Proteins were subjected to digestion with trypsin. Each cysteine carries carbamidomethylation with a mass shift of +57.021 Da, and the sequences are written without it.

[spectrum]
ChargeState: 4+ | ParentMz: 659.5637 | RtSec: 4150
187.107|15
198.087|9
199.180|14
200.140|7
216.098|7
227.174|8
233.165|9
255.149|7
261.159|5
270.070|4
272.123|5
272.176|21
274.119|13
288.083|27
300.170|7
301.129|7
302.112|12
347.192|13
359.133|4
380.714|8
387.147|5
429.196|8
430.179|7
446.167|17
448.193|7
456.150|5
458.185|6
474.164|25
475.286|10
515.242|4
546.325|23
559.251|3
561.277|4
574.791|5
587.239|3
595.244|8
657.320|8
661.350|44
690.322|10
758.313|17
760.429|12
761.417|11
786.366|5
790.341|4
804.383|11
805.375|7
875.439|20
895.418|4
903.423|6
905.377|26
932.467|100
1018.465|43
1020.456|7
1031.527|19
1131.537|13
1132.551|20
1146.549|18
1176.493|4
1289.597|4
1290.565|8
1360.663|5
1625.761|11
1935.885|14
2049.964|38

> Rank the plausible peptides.
DGDWILFYHEGGVDVGDVDAKAEK, 99%

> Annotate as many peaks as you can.
y3 347.192
y4 475.286
y5 546.325
y6 661.350
y7 760.429
y7++ 380.714
y8 875.439
y9 932.467
y10 1031.527
y11 1146.549
y16 1625.761
y18 1935.885
b3 288.083
b4 474.164
b5 587.239
y16-H2O++ 804.383
b3-H2O 270.070
b4-H2O 456.150
a4 446.167
a5 559.251
internal IL-CO 199.180
internal AK 200.140
internal IL 227.174
internal LF-CO 233.165
internal LF 261.159
internal GVD 272.123
internal WI-CO 272.176
internal DW-CO 274.119
internal WI 300.170
internal YH 301.129
internal DW 302.112
internal GDW 359.133
internal DVGD 387.147
internal FYH 448.193
internal LFYH 561.277

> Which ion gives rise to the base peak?
The ion y9 accounts for m/z 932.467: the last 9 residues (GDVDAKAEK), charge 1+.

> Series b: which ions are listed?
b3, b4 and b5.